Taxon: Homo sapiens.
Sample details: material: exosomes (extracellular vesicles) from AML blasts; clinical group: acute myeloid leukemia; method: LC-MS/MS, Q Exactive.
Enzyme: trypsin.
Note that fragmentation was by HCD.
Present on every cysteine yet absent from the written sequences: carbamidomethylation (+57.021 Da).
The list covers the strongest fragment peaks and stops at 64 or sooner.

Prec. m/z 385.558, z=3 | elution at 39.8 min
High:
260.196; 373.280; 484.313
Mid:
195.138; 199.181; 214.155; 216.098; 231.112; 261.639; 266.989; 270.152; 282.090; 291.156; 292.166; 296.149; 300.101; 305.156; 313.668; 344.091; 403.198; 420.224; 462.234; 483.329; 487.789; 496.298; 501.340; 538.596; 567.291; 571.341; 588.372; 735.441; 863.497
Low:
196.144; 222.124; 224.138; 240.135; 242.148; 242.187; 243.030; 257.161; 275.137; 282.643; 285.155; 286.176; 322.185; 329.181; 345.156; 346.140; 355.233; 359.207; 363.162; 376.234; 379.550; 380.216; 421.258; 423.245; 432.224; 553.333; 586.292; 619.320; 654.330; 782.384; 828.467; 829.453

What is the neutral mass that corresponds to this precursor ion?
1153.652 Da = 3 × (m/z − 1.00728).

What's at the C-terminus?
Lysine, written K.

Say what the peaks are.
y2 = 260.196, y4-17 = 484.313, y3 = 373.280, y4 = 501.340, y8-17^2+ = 487.789, b3 = 420.224, y5 = 588.372, b2 = 292.166, y8^2+ = 496.298, internal SQ = 216.098, y5-17 = 571.341, b4 = 567.291, y4-18 = 483.329, internal QI-28 = 214.155, y7 = 863.497, y6 = 735.441, b3-17 = 403.198, y5-17^2+ = 286.176, b5 = 654.330, y7-18^2+ = 423.245, internal SQI = 329.181, b6 = 782.384, precursor-18^3+ = 379.550, y2-18 = 242.187, internal KQ = 257.161, internal QIL = 355.233, b2-17 = 275.137, internal QI = 242.148

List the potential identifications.
YKQFSQILK, 99%

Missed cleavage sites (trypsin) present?
1, located after K2.